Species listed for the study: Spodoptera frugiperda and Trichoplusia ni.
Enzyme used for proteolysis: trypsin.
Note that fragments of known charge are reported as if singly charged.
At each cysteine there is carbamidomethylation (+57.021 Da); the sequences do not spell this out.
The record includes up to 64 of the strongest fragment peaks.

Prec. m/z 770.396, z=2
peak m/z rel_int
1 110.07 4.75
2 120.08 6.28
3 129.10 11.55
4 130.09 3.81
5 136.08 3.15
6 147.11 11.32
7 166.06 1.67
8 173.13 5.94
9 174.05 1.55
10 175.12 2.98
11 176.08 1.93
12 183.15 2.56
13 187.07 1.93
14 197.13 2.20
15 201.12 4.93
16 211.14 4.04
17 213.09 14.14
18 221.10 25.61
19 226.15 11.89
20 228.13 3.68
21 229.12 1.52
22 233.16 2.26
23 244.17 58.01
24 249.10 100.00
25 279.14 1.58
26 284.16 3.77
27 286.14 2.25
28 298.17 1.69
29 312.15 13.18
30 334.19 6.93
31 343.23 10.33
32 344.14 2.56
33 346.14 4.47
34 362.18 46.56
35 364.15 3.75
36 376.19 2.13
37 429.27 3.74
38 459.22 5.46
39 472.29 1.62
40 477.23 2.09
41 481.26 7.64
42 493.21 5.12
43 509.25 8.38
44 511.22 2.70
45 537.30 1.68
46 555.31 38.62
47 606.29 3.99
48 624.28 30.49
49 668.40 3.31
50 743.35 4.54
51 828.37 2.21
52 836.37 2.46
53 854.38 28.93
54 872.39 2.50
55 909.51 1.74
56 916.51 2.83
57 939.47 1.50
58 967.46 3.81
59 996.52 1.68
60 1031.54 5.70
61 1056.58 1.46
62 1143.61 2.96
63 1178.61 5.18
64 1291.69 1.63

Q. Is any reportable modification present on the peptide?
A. Yes. Modification(s): cyclisation to pyroglutamate on the N-terminus.

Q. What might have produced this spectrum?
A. (pyro)-QHLFDFTIPDVPK (very high)

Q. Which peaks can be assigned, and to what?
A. 249.10 = b2+; 244.17 = y2+; 362.18 = b3+; 555.31 = y5+; 624.28 = b5+; 854.38 = b7-H2O+; 221.10 = a2+; 213.09 = int(PD); 312.15 = int(PDV); 226.15 = y2-H2O+; 129.10 = y1-H2O+; 147.11 = y1+; 343.23 = y3+; 509.25 = b4+; 481.26 = a4+; 334.19 = a3+; 120.08 = immonium F; 1031.54 = y9+; 1178.61 = y10+; 110.07 = immonium H; 346.14 = int(DFT-H2O); 211.14 = int(IP); 130.09 = y1-NH3+; 967.46 = b8-H2O+; 364.15 = int(DFT); 668.40 = y6+; 916.51 = y8+; 511.22 = int(FDFT); 183.15 = int(IP-CO); 872.39 = b7+; 197.13 = int(VP); 376.19 = int(LFD); 477.23 = int(DFTI); 537.30 = y5-H2O+; 1291.69 = y11+